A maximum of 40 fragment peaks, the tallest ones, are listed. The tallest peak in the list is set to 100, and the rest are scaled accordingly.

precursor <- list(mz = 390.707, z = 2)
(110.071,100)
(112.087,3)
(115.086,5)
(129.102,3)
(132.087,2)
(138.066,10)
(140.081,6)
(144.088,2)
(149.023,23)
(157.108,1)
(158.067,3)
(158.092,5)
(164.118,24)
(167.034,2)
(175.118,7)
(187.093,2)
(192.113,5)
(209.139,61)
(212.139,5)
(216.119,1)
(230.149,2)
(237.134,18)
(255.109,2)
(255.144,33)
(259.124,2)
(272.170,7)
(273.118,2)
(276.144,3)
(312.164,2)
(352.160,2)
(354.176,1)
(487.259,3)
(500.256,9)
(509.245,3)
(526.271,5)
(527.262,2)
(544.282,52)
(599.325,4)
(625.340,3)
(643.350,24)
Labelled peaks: immonium H 110.071; immonium R-NH3 112.087; y1-H2O 157.108; y1-NH3 158.092; y1 175.118; a2 209.139; b2 237.134; internal SNA-H2O 255.109; y2-NH3 255.144; y2 272.170; internal SNA 273.118; b5 509.245; y5-H2O 526.271; y5 544.282; y6-H2O 625.340; y6 643.350
Peptide: HVSNAPR
ID confidence: 99%
Mods: none
Calculated monoisotopic mass: 779.4038 Da
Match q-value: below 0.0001

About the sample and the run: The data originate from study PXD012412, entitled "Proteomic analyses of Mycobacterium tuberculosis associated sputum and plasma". Organisms in this study: Mycobacterium tuberculosis and Homo sapiens. Recorded for this sample: extract: FASP tryptic digest. The sample was digested using trypsin. Instrument used: Q Exactive. Fragmentation used: HCD.